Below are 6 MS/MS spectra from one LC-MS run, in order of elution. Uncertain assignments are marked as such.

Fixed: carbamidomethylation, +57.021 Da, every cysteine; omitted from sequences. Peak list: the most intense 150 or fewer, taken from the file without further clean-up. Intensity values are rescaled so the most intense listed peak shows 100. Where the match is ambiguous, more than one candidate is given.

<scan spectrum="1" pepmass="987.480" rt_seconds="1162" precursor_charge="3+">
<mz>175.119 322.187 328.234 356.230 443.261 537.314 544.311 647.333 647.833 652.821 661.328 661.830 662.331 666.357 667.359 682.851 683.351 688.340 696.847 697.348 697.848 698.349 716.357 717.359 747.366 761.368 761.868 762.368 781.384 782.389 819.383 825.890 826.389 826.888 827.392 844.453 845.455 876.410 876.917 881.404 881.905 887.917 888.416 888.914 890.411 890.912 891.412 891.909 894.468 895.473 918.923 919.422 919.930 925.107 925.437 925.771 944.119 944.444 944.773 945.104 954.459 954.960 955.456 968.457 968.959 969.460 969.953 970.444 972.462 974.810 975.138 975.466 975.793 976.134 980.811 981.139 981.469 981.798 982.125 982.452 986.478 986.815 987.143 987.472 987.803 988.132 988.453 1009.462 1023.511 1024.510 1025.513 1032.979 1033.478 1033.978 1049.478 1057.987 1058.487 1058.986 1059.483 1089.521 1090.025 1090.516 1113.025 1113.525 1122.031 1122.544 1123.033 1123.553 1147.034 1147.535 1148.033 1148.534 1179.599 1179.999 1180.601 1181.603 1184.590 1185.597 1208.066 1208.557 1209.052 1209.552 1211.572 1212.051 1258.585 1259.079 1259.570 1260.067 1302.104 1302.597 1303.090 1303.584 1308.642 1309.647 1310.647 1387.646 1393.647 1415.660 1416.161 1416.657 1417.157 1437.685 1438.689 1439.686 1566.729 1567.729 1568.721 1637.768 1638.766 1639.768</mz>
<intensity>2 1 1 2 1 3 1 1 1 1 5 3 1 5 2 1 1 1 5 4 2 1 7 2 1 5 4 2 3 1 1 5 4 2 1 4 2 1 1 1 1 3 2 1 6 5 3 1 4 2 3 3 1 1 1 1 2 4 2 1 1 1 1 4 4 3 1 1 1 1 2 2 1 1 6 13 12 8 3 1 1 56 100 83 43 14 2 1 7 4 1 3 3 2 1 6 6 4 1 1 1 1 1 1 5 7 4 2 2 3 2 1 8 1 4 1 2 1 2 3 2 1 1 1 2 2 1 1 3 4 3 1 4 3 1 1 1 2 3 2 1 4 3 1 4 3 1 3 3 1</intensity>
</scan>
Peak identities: parent-NH3^3 (981.14); parent-NH3^3 isotope (981.47); y10 (1179.60); parent-NH3^3 2nd isotope (981.80); y8 (1023.51); b8 (716.36); y19^2 isotope (1058.49); b18^2 (890.41); y19^2 (1057.99); parent-H2O^3 (980.81); y20^2 (1122.03); y5 (666.36); b15^2 (696.85); b18^2 isotope (890.91); b16^2 (761.37); b17^2 (825.89); b14^2 (661.33); b17^2 isotope (826.39); b16^2 isotope (761.87); b20^2 isotope (968.96); y10 isotope (1180.60); y13 (1566.73); y8 isotope (1024.51); y11 (1308.64); b15^2 isotope (697.35); y19^2 2nd isotope (1058.99); b9 (844.45); b20^2 (968.46); y24^2 isotope (1302.60); y12 (1437.69); y7 (894.47); y14 (1637.77); y6 (781.38); parent-NH3^3 3rd isotope (982.13); y24^2 (1302.10); y13 isotope (1567.73); b14^2 isotope (661.83); b21^2 isotope (1033.48); y11 isotope (1309.65); y27^2 isotope (1416.16); y24^2 2nd isotope (1303.09); b21^2 (1032.98); b19^2 (918.92); b18^2 2nd isotope (891.41); b20^2 2nd isotope (969.46); y15^2 (887.92); b23^2 isotope (1147.54); y12 isotope (1438.69); b19^2 isotope (919.42); y14 isotope (1638.77); y4 (537.31); y23^2 isotope (1259.08); y15^2 isotope (888.42); b8 isotope (717.36); y27^2 2nd isotope (1416.66); b13 (1184.59); b4 (356.23); y5 isotope (667.36); b17^2 2nd isotope (826.89); y23^2 (1258.59); y7 isotope (895.47); y22^2 (1208.07); y1 (175.12); b21^2 2nd isotope (1033.98); b23^2 (1147.03); y27^2 (1415.66); b16^2 2nd isotope (762.37); b9 isotope (845.46); b15^2 2nd isotope (697.85); b23^2 2nd isotope (1148.03); y23^2 2nd isotope (1259.57); y10 2nd isotope (1181.60); b22^2 isotope (1090.03); y6 isotope (782.39); y24^2 3rd isotope (1303.58); y19^2 3rd isotope (1059.48); y27^2 3rd isotope (1417.16); y20-NH3^2 (1113.53); b5 (443.26); b22^2 (1089.52); y13 2nd isotope (1568.72); y8 2nd isotope (1025.51); y26^3 2nd isotope (925.77); y14 2nd isotope (1639.77); b13 isotope (1185.60); y15^2 2nd isotope (888.91); b14^2 2nd isotope (662.33); y12 2nd isotope (1439.69); y26^3 isotope (925.44); b19^2 2nd isotope (919.93); a4 (328.23); y2 (322.19); y11 2nd isotope (1310.65); b6 (544.31); b18-H2O^2 isotope (881.91); b18-H2O^2 (881.40); y26^3 (925.11); y18^2 (1009.46); b18^2 3rd isotope (891.91); b14-NH3^2 (652.82); b23^2 3rd isotope (1148.53); b15-NH3^2 (688.34); y20-H2O^2 (1113.03); b17^2 3rd isotope (827.39); b15^2 3rd isotope (698.35); y14^2 (819.38); b20^2 3rd isotope (969.95); y23^2 3rd isotope (1260.07)
Peptide candidates:
  KGGLSTGDKPGGEHAEEEGVEIDESKFR as its M+2 isotope: secure, 99%
Modifications: none | Formula: C124H196N36O48 | Monoisotopic mass: 2957.4003 Da | Cleavages seen: 22 of 27 | Order not shown by the fragments: G3-L4, G7-D8, G11-E13, S25-K26

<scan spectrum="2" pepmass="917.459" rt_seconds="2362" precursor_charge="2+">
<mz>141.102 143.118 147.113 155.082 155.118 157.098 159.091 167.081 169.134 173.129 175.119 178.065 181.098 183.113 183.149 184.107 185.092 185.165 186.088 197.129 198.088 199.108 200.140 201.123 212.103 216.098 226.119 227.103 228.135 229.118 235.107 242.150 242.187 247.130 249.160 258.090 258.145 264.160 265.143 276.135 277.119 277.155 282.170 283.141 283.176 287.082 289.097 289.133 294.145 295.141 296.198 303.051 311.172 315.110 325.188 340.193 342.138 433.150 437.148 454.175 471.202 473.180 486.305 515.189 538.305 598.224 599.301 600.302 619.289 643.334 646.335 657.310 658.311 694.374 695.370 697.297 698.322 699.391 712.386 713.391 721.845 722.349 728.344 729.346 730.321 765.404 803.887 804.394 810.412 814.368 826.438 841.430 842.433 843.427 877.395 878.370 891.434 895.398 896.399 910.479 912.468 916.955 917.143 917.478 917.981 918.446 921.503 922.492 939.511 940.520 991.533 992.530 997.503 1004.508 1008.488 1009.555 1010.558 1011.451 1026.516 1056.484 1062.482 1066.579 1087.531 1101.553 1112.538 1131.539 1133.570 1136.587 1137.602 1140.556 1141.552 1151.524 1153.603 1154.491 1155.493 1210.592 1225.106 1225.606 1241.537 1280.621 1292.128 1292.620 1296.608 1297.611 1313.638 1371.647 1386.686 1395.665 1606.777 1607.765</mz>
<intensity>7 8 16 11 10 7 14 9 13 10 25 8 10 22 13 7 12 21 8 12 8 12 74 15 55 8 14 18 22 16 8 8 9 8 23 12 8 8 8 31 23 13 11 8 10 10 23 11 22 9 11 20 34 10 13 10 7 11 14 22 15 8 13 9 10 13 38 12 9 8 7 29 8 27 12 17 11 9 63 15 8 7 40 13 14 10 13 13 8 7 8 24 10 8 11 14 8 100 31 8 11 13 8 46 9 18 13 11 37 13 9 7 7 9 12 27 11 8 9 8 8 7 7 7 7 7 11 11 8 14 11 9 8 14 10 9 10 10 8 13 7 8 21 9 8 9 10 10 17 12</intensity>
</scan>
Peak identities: y8 (895.40); a2 (200.14); internal PNVCKI (712.39); internal PNVCK (599.30); b8 (939.51); internal PNV (311.17); y2-H2O (276.14); y8 isotope (896.40); y2-NH3 (277.12); b2 (228.14); y3 (454.18); y2 (294.15); y11 (1296.61); y14 (1606.78); y6 (697.30); internal PNVCKI isotope (713.39); internal PNVC (471.20); y8-NH3 (878.37); y3-NH3 (437.15); b3 (325.19); y14^2 (803.89); y14^2 isotope (804.39); y5 (598.22); b8-H2O (921.50); b8 isotope (940.52); internal PNVCK isotope (600.30); y9 (1008.49); y8-H2O (877.40); b6 (698.32); y10 (1136.59); internal GSCQ (433.15); b8-NH3 (922.49); y12 (1395.67); b5 (538.31); y11 isotope (1297.61); internal TVG (258.15); b7 (826.44)
Peptide candidates:
  NLPNVCKIPTVGSCQF: secure, 99%
Modifications: only the fixed ones | Formula: C79H128N22O24S2 | Monoisotopic mass: 1832.8913 Da | Cleavages seen: 11 of 15 | Protein's organism: Arabidopsis thaliana | Order not shown by the fragments: N1-L2, P9-T10, G12-S13, Q15-F16

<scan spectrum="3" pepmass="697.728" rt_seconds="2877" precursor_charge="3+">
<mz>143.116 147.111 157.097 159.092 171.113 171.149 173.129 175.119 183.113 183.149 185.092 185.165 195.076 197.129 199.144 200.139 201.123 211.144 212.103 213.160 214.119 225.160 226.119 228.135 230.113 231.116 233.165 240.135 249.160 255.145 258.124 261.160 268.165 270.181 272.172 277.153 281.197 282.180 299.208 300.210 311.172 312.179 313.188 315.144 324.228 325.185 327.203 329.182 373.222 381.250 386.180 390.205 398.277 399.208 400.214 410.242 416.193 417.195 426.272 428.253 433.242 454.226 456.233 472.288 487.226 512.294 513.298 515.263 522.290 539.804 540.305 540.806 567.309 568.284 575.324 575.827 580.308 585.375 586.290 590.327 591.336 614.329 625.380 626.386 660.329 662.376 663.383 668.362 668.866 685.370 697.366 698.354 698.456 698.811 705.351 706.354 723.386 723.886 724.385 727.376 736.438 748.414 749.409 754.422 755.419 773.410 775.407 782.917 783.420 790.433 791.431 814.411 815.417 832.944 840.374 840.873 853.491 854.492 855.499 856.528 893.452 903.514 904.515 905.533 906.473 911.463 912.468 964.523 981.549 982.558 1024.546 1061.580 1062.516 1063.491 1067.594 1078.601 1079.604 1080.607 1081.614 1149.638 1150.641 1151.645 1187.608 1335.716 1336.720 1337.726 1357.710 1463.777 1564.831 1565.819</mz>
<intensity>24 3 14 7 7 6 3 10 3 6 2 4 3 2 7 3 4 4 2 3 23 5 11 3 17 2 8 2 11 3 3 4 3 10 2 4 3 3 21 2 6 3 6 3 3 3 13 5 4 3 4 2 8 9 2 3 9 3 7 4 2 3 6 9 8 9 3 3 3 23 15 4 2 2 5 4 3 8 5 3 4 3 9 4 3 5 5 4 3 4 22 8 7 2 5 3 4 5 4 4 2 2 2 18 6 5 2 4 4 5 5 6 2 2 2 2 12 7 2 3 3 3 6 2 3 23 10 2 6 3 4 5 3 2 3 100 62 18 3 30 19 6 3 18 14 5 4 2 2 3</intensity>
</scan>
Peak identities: y9 (1078.60); y9 isotope (1079.60); y10 (1149.64); y9^2 (539.80); b3 (214.12); a4 (299.21); y10 isotope (1150.64); y9 2nd isotope (1080.61); y11 (1335.72); y6 (754.42); internal TQ (230.11); y9^2 isotope (540.31); y11 isotope (1336.72); b2 (157.10); b4 (327.20); y7 (853.49); internal PQ (226.12); y1 (175.12); internal VGI (270.18); y4 (512.29); y5 (625.38); internal TQW (416.19); y3 (399.21); a5 (398.28); imm. W (159.09); internal GI (171.11); internal VV (199.14); y7 isotope (854.49); b5 (426.27); y10 2nd isotope (1151.65); y8 (981.55); internal VV-CO (171.15); y6 isotope (755.42); internal VTQ-H2O (311.17); y10^2 (575.32); y11 2nd isotope (1337.73); y12-NH3^2 (723.89); y9-NH3 (1061.58); internal VTQ (329.18); y5 isotope (626.39); y11^2 (668.36); internal VT (201.12); y12-NH3^2 isotope (724.39); y9^2 2nd isotope (540.81); y12-H2O^2 (723.39); internal QWA (386.18); y13^2 (782.92); y13^2 isotope (783.42); y10^2 isotope (575.83); internal IV-CO (185.17); internal VVTQ (428.25); y2 (312.18); y9 3rd isotope (1081.61); internal QV (228.14); internal PQV (325.19); internal IV (213.16); internal VT-CO (173.13); internal QW (315.14); internal VTQW (515.26); y4 isotope (513.30); y11^2 isotope (668.87); y8 isotope (982.56); internal QV-CO (200.14); internal VT-H2O (183.11); internal WA (258.12); internal TQW isotope (417.20); internal TQ-H2O (212.10); y13 (1564.83); y3 isotope (400.21); b8-H2O (736.44); y12 (1463.78); internal TQ isotope (231.12); y7 2nd isotope (855.50); a4 isotope (300.21); y8-NH3 (964.52)
Peptide candidates:
  GVGIVVTQWAPQVEILSHR as its M+2 isotope: favoured, 65%
  GVGLVVTQWAPQVEILSHR as its M+2 isotope: outside chance, 30%
Mass alone cannot separate the I and L versions.

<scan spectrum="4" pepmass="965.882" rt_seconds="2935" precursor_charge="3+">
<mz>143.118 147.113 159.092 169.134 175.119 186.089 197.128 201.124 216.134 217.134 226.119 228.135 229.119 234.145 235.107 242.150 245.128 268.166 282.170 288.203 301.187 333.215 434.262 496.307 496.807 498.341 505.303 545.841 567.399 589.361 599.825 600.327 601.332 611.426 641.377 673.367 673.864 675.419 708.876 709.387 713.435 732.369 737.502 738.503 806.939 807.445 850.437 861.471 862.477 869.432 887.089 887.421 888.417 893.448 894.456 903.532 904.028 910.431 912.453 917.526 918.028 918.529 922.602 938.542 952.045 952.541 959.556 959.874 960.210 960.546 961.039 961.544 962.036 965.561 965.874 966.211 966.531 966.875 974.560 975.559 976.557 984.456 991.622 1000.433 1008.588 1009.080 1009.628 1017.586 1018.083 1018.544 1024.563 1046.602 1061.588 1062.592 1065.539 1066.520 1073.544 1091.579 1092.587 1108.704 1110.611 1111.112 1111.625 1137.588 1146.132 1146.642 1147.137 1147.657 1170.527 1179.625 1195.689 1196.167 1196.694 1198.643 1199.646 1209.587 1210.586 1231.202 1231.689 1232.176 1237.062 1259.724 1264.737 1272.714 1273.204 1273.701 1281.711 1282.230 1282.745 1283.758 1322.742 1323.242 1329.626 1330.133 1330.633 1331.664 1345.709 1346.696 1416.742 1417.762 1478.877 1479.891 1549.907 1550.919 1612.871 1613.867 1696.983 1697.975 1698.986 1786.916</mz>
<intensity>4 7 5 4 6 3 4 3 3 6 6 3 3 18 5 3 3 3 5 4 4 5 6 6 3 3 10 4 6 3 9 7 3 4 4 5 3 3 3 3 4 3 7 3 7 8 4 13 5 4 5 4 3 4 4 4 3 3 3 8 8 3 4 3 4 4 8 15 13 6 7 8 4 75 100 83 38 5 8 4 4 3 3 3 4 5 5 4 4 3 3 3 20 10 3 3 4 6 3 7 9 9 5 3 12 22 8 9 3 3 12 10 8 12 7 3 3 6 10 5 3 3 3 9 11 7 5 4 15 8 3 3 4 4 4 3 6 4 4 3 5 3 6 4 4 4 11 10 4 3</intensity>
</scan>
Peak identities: b23^2 isotope (1146.64); y11 (1061.59); y2 (234.15); b13 (1282.75); parent-NH3^3 (959.87); y9 (861.47); parent-NH3^3 isotope (960.21); b23^2 (1146.13); y12 (1198.64); b17 (1696.98); b17 isotope (1697.98); y11 isotope (1062.59); y5 (505.30); y12^2 (599.83); b26-H2O^2 (1272.71); b22^2 isotope (1111.11); b22^2 (1110.61); b23^2 2nd isotope (1147.14); b13 isotope (1283.76); b18^2 isotope (918.03); parent-H2O^3 (959.56); b18^2 (917.53); y16^2 isotope (807.45); y10 (974.56); y1 (147.11); y12 isotope (1199.65); b7 (737.50); y12^2 isotope (600.33); b11 (1108.70); y16^2 (806.94); parent-NH3^3 2nd isotope (960.55); y13 (1345.71); b10-H2O^2 (496.31); b16 (1549.91); b5 (567.40); y4 (434.26); b25^2 (1231.20); y3 (333.22); b10 (1009.63); y9 isotope (862.48); b26^2 (1281.71); b15 (1478.88); y13^2 (673.37); internal PV (197.13); b9 (922.60); y14 (1416.74); y16 isotope (1613.87); internal PV-CO (169.13); b16 isotope (1550.92); b20^2 isotope (1018.08); y16 (1612.87); b20-H2O^2 (1008.59); y10 2nd isotope (976.56); b20^2 (1017.59); b11-H2O^2 (545.84); b19-H2O^2 (952.05); b17 2nd isotope (1698.99); y10 isotope (975.56); b19-H2O^2 isotope (952.54); b10-H2O^2 isotope (496.81); y14^2 (708.88); internal PVA (268.17); y2-H2O (216.13); b15 isotope (1479.89); b27-NH3^2 (1322.74); b12-H2O^2 (589.36); b13-H2O (1264.74); internal AVA (242.15); b27-NH3^2 isotope (1323.24); internal GLG (228.14); internal SL (201.12); y18 (1786.92); b18^2 2nd isotope (918.53); b7 isotope (738.50); internal GQ (186.09); y13^2 isotope (673.86); b10-H2O (991.62)
Peptide candidates:
  RIALIGLGQSVSSPVAFHSLGEAVATVSK as its M+1 isotope: secure, 99%
Modifications: none | Formula: C129H216N36O39 | Monoisotopic mass: 2893.6025 Da | Cleavages seen: 19 of 28 | Order not shown by the fragments: R1-I5, G6-L7, G8-Q9, P14-V15, G21-E22

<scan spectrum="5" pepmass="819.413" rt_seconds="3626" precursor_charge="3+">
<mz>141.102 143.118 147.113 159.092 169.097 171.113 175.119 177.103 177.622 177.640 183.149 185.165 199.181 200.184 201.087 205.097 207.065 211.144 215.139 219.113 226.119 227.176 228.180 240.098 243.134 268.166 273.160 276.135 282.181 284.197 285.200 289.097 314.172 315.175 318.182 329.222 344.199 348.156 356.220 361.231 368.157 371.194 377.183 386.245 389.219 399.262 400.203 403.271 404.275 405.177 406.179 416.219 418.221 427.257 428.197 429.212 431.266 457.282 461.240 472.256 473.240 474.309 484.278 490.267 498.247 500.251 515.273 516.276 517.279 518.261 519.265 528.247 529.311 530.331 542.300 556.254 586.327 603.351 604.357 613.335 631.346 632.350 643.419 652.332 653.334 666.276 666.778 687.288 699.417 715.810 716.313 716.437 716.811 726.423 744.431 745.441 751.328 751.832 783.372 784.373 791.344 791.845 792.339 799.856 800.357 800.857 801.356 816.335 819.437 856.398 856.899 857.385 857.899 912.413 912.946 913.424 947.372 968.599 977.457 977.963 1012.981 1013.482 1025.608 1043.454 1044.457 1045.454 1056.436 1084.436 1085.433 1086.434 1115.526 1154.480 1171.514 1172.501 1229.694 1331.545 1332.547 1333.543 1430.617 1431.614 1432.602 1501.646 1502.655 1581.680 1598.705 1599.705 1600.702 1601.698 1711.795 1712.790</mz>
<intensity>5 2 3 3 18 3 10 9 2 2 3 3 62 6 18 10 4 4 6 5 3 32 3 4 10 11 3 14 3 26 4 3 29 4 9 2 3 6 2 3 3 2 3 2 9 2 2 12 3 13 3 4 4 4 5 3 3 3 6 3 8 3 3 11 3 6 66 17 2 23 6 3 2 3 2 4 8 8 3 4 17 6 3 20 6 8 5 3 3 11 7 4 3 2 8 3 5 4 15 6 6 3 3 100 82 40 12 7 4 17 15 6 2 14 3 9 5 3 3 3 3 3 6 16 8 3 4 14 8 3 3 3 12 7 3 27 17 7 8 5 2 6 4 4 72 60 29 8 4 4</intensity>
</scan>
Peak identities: y13^2 (799.86); y13^2 isotope (800.36); y13 (1598.71); y4 (515.27); a2 (199.18); y13 isotope (1599.71); y13^2 2nd isotope (800.86); b2 (227.18); internal AEL (314.17); y13 2nd isotope (1600.70); y10 (1331.55); b3 (284.20); y5 (652.33); internal AE (201.09); internal PA (169.10); y14^2 (856.40); y10 isotope (1332.55); b6 (631.35); y4 isotope (516.28); y8 (1043.45); y6 (783.37); y14^2 isotope (856.90); y7 (912.41); internal GFA (276.14); internal GFAE (405.18); y13^2 3rd isotope (801.36); y9 (1171.51); a4 (403.27); internal PAV (268.17); y11^2 (715.81); internal EL (243.13); y1 (175.12); internal GF (205.10); internal GF-CO (177.10); y7 isotope (913.42); internal LGFA (389.22); internal LGF (318.18); y10^2 (666.28); b7 (744.43); y13 3rd isotope (1601.70); y8 isotope (1044.46); a6 (603.35); y11 (1430.62); y10 2nd isotope (1333.54); y11^2 isotope (716.31); internal FAE (348.16); y13-NH3^2 (791.34); b6 isotope (632.35); internal FAEL (461.24); y12 (1501.65); y5 isotope (653.33); a2 isotope (200.18); y6 isotope (784.37); internal EL-CO (215.14); b10 (1025.61); y11 isotope (1431.61); y12^2 (751.33); internal PAVC (428.20); internal PA-CO (141.10); y10^2 isotope (666.78); internal FA (219.11); internal PAVCQ (556.25); b6-H2O (613.34); b3 isotope (285.20); y3 (418.22); y12 isotope (1502.66); y12^2 isotope (751.83); internal AEL isotope (315.18); y14 (1711.80); y13-NH3 (1581.68); internal IP (211.14); a7 (716.44); y14 isotope (1712.79); internal AELI (427.26); y11^2 2nd isotope (716.81); y13-NH3^2 isotope (791.85); y15^2 (912.95); imm. W (159.09); internal IP-CO (183.15); b2 isotope (228.18); internal CQ (289.10); y16^2 (977.46); y17^2 isotope (1013.48); internal LG (171.11); y8 2nd isotope (1045.45); y17^2 (1012.98); b4 (431.27); y9-NH3 (1154.48); y4-NH3 (498.25); y16^2 isotope (977.96); a4 isotope (404.28); internal GFAE isotope (406.18); a6 isotope (604.36); internal IPA (282.18); y4 2nd isotope (517.28); internal ELI (356.22); b7-H2O (726.42); internal LG-CO (143.12)
Peptide candidates:
  LLGFAELIPAVCQMEMHPGWR as its M+1 isotope: secure, 99%
Modifications: only the fixed ones | Formula: C111H171N29O28S3 | Monoisotopic mass: 2454.2010 Da | Cleavages seen: 18 of 20 | Order not shown by the fragments: G19-W20

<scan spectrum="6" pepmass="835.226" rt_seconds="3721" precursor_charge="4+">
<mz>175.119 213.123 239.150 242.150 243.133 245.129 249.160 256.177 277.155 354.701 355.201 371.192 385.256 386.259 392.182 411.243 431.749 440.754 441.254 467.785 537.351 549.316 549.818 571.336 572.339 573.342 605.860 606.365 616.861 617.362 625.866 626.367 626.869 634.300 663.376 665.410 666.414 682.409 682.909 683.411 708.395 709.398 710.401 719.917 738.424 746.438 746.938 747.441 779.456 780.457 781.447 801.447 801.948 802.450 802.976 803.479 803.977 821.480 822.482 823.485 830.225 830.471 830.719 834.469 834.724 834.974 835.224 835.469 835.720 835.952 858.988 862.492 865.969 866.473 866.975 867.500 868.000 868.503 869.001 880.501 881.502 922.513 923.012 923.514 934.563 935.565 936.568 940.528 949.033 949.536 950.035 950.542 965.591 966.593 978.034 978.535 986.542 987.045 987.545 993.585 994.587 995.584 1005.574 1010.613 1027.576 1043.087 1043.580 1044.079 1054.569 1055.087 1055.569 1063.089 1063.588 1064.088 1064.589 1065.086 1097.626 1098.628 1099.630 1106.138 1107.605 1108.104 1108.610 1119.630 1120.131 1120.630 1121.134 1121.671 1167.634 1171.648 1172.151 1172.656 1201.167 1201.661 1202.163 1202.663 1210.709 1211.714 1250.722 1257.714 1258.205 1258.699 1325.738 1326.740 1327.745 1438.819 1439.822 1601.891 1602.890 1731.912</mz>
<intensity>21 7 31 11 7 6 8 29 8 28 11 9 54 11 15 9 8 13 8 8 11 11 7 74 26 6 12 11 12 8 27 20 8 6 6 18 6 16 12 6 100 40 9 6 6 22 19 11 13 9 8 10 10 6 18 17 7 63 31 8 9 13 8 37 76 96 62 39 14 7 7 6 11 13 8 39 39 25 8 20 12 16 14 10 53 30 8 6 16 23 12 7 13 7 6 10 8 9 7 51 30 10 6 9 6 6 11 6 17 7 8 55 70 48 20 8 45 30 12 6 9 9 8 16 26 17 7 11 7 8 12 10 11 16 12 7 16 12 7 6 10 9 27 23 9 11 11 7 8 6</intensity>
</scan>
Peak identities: y5 (708.40); parent^4 2nd isotope (834.97); parent^4 isotope (834.72); y4 (571.34); b18^2 isotope (1063.59); y6 (821.48); parent^4 3rd isotope (835.22); b18^2 (1063.09); y3 (385.26); y7 (934.56); b9 (993.59); b18^2 2nd isotope (1064.09); y8 (1097.63); y5 isotope (709.40); b15^2 (867.50); b15^2 isotope (868.00); parent^4 (834.47); y6 isotope (822.48); b2-NH3 (239.15); b9 isotope (994.59); y7 isotope (935.57); y8 isotope (1098.63); b2 (256.18); y5^2 (354.70); y10 (1325.74); b11^2 (625.87); y4 isotope (572.34); b19^2 isotope (1120.13); b15^2 2nd isotope (868.50); b16^2 isotope (949.54); y10 isotope (1326.74); b13^2 (746.44); y1 (175.12); b8 (880.50); b18^2 3rd isotope (1064.59); b11^2 isotope (626.37); b13^2 isotope (746.94); b14^2 (802.98); b6 (665.41); b14^2 isotope (803.48); b18-NH3^2 (1054.57); b19^2 2nd isotope (1120.63); b12^2 (682.41); y14^2 (922.51); b19^2 (1119.63); y9 (1210.71); b20^2 isotope (1201.66); b16^2 (949.03); internal YLD (392.18); y14^2 isotope (923.01); b7 (779.46); b8^2 (440.75); parent-NH3^4 isotope (830.47); y13^2 isotope (866.47); a9 (965.59); b12^2 isotope (682.91); y9^2 (605.86); y18^2 isotope (1172.15); b16^2 2nd isotope (950.04); y9 isotope (1211.71); b8 isotope (881.50); y8 2nd isotope (1099.63); b11-H2O^2 (616.86); b20^2 2nd isotope (1202.16); y8^2 (549.32); internal LQ (242.15); b5 (537.35); y11 (1438.82); y11 isotope (1439.82); b10 (1121.67); y5^2 isotope (355.20); y9^2 isotope (606.37); y3 isotope (386.26); b13^2 2nd isotope (747.44); y16^2 isotope (1043.58); y13^2 (865.97); b20^2 (1201.17); y12^2 isotope (801.95); b21^2 isotope (1258.21); y12^2 (801.45); y14^2 2nd isotope (923.51); y18^2 2nd isotope (1172.66); y15-NH3^2 isotope (978.54); b9 2nd isotope (995.58); y17^2 isotope (1108.10); y6^2 (411.24); y10 2nd isotope (1327.75); y15^2 isotope (987.05); b7 isotope (780.46); parent-NH3^4 (830.23); y5 2nd isotope (710.40); internal ELQ (371.19); b21^2 2nd isotope (1258.70); y17^2 (1107.61); y18^2 (1171.65); y7 2nd isotope (936.57); y12 isotope (1602.89); parent-NH3^4 2nd isotope (830.72); b11-H2O^2 isotope (617.36); y17^2 2nd isotope (1108.61); internal YL (277.16); b15^2 3rd isotope (869.00); y6 2nd isotope (823.49); b11^2 2nd isotope (626.87); b8-H2O^2 (431.75); b8^2 isotope (441.25); y7^2 (467.79); y13^2 2nd isotope (866.98); y15^2 (986.54); internal YL-CO (249.16); y12 (1601.89); b19^2 3rd isotope (1121.13); b14^2 2nd isotope (803.98); internal EL (243.13); y15^2 2nd isotope (987.55); b15-NH3^2 (858.99); b11 (1250.72); b20^2 3rd isotope (1202.66); a9 isotope (966.59); y8^2 isotope (549.82); b16^2 3rd isotope (950.54); y15-NH3^2 (978.03); y10^2 (663.38); y12^2 2nd isotope (802.45); y16^2 (1043.09); y4 2nd isotope (573.34); b6 isotope (666.41); y11^2 (719.92); b21^2 (1257.71); b8-H2O (862.49); y16^2 2nd isotope (1044.08); b17^2 (1005.57); b16-NH3^2 (940.53); b12^2 2nd isotope (683.41)
Peptide candidates:
  VRPALQNTLKELQLEYLDLYLIHWPIR as its M+3 isotope: secure, 99%
Modifications: none | Formula: C157H248N40O40 | Monoisotopic mass: 3333.8602 Da | Cleavages seen: 22 of 26 | Order not shown by the fragments: V1-R2, P3-L5, P25-I26

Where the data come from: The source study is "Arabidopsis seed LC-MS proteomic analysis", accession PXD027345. Sample origin: Arabidopsis thaliana. The study follows total protein levels in Arabidopsis seeds at five physiological stages of germination: dry seed and 6, 26, 48 and 72 hours after imbibition, each in three biological replicates. The proteome was compared with total and polysome-associated mRNA from the same extracts to test whether changes in polysome association precede changes in protein abundance. Freeze-dried seeds extracted in Tris/sucrose/KCl/MgCl2 buffer with cycloheximide and chloramphenicol; chloroform/methanol precipitation; tryptic digest; Oasis HLB SPE cleanup; nanoAcquity 2-D UPLC coupled to Q Exactive HF. Experimental condition: strain: Columbia-0; material: germinating seeds; genotype: wild type; extract: total protein, chloroform/methanol precipitation, tryptic digest. enzyme=trypsin. Precursors were fragmented using HCD; instrument: Q Exactive HF.